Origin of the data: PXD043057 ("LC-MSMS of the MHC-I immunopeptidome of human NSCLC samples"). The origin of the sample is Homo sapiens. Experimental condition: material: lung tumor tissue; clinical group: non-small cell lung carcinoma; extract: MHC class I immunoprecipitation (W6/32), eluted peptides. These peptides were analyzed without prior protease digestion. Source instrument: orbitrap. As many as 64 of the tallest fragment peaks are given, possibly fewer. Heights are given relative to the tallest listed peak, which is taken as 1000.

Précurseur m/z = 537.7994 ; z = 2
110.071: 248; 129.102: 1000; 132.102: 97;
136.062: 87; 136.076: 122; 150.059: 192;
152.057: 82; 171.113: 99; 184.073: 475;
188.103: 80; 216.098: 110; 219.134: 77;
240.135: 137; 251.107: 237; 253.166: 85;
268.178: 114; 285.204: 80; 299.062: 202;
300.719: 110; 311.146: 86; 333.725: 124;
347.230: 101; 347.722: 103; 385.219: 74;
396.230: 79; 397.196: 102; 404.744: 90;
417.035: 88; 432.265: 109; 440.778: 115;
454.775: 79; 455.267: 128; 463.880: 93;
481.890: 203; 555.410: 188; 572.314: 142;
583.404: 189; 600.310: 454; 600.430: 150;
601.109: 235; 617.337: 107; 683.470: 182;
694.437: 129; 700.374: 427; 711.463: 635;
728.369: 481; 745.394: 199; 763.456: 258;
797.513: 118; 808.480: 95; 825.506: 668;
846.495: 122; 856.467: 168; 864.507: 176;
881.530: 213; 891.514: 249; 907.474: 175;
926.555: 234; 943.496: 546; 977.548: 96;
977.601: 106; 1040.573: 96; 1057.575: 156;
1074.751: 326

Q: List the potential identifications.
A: LRDSQQKSL
How sure: 99%

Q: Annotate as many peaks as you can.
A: {"y(1)+": 132.10, "y(2)+": 219.13, "b(2)-NH3+": 253.17, "y(3)+": 347.23, "b(3)+": 385.22, "a(5)+": 572.31, "b(5)+": 600.31, "a(6)+": 700.37, "b(6)+": 728.37, "b(7)+": 856.47, "b(8)+": 943.50}
Likely co-fragmented peptide: KRKGLQNTM (2+, m/z 538.31): y(1)+ 150.06, y(2)+ 251.11, b(2)+ 285.20, b(5)+ 583.40, b(6)+ 711.46, b(7)+ 825.51, b(8)+ 926.56